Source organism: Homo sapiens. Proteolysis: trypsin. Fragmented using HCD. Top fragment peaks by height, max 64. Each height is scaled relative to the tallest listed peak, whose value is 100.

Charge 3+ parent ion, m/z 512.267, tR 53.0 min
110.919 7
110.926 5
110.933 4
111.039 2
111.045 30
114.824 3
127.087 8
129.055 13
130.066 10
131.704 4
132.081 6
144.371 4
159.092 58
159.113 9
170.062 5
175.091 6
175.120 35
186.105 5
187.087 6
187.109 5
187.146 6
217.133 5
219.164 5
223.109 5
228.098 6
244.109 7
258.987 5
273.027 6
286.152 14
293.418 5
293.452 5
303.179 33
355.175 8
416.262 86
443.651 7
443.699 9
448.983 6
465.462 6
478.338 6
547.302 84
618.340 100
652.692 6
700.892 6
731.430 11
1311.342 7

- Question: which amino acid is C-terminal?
  Arginine [R].

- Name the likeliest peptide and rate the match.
  1. VSWWGSTLAMLQR: 99%

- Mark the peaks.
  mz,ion
175.120,y1 +R
303.179,y2 +Q
416.262,y3 +L
547.302,y4 +M
618.340,y5 +A
731.430,y6 +L
187.109,b2 +VS
286.152,y2-NH3
355.175,b3-H2O
159.113,a2
244.109,internal WG
159.092,Imm-W

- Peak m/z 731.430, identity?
  Ion y6 is the peak at m/z 731.430: the last 6 residues (LAMLQR), charge 1+.